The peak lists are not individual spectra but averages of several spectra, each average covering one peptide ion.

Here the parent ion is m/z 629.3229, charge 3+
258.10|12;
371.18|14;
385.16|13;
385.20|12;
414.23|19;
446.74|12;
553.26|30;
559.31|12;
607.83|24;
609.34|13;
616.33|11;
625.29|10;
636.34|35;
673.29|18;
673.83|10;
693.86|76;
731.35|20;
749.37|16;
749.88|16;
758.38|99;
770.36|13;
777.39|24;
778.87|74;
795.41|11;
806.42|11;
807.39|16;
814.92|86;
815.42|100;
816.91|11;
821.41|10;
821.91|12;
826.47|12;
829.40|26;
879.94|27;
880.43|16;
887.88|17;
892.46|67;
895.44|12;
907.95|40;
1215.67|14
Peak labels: 795.41 -> y7, 892.46 -> y8, 446.74 -> y8^2, 559.31 -> y10^2, 607.83 -> y11^2, 636.34 -> y12^2, 693.86 -> y13^2, 758.38 -> y14^2, 814.92 -> y15^2, 907.95 -> y17^2, 258.10 -> b3, 371.18 -> b4, 625.29 -> b13^2, 777.39 -> y7-18, 749.37 -> y14-18^2, 749.88 -> y14-17^2, 806.42 -> y15-17^2, 385.16 -> internal PASE, 815.42 -> y15^2 isotope
Peptide: AGELEN(deam)GPPKPASEFTIK
How sure: confident
Mods: deamidation on N6; Formula: C84H132N20O29; Intensity explained: 63%; Backbone bonds with an ion: 10 of 17; Order not fixed by the main ion series: G2-E3, P9-K10, A12-S13, E14-K18

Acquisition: Taxon: Zea mays. The fragmentation method was CID.